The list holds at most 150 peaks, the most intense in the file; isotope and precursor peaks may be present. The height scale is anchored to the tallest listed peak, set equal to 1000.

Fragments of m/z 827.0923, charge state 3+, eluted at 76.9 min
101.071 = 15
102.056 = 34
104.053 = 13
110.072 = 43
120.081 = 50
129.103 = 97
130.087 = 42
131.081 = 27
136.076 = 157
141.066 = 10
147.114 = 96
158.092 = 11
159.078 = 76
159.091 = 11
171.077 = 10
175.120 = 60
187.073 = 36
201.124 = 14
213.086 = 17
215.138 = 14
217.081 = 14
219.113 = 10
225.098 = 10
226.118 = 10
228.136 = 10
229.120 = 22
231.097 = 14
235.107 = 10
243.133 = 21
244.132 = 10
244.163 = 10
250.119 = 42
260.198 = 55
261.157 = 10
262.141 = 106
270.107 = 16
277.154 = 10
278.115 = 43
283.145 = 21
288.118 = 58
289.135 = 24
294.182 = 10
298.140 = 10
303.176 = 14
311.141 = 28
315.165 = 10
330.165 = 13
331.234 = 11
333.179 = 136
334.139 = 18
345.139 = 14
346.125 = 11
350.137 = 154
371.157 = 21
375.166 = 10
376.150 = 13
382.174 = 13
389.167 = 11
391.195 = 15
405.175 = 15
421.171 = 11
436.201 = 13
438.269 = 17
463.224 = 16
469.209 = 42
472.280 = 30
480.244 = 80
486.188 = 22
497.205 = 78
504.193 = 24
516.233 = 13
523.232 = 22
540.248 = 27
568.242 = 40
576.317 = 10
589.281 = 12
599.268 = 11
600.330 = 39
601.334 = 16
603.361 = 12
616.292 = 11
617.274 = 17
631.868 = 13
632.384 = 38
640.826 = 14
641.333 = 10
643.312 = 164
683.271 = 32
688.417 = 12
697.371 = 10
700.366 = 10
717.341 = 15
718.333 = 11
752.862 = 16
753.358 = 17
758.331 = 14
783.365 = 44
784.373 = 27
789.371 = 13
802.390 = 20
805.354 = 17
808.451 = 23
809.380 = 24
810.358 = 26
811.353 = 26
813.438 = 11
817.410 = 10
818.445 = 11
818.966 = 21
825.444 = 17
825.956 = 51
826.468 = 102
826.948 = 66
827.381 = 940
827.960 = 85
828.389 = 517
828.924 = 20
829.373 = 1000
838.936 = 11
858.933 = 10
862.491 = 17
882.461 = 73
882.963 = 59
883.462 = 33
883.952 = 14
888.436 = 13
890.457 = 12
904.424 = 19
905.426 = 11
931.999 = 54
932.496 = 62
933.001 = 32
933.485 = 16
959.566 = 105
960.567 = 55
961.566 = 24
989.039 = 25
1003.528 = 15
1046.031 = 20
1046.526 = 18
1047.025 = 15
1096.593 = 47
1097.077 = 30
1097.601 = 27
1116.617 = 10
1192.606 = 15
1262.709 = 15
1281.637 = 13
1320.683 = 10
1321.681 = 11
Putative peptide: TGETDLVSEQVSHHPPVTAYAIK - 0.99
Mods: none
Elemental formula: C109H171N29O37
Theoretical neutral mass: 2478.2391 Da
Precursor error: +6.4 ppm
Explained intensity: 24%
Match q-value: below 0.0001
From protein: Oxysterol-binding protein (OSH4, A0A1D8PHG1)
Organism: Candida albicans
Neutral mass: 2478.255 Da
Residues whose order the peaks leave open: T1-G2, E9-V11, S12-H13, P16-Y20
Marked peaks: Imm-Q 101.071 | Imm-E 102.056 | Imm-H 110.072 | y_1-H2O 129.103 | y_1-NH3 130.087 | a_2 131.081 | Imm-Y 136.076 | b_2-H2O 141.066 | y_1 147.114 | b_2 159.078 | y_2 260.198 | b_3-H2O 270.107 | b_3 288.118 | internal PPV 294.182 | internal QVS 315.165 | internal TDL 330.165 | y_3 331.234 | internal SEQ 345.139 | internal ETD 346.125 | b_4-H2O 371.157 | b_4 389.167 | b_5-H2O 486.188 | b_5 504.193 | a_6 589.281 | b_6-H2O 599.268 | b_6 617.274 | b_15 2+ 809.380 | y_15 2+ 838.936 | y_8 862.491 | y_16 2+ 882.461 | y_16 2+ 13C 882.963 | y_16 2+ 13C2 883.462 | y_17 2+ 931.999 | y_17 2+ 13C 932.496 | y_17 2+ 13C2 933.001 | y_9 959.566 | y_9 13C 960.567 | y_9 13C2 961.566 | y_19 2+ 1046.031 | y_19 2+ 13C 1046.526 | y_19 2+ 13C2 1047.025 | y_10 1096.593 | y_10 13C 1097.601 | y_12 1320.683 | y_12 13C 1321.681

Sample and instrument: Species sampled: Candida albicans. Conditions of this sample: material: isolated mitochondria; extract: FASP trypsin digest. The digesting enzyme was trypsin. The instrument was LTQ Orbitrap Elite, and the fragmentation method was HCD.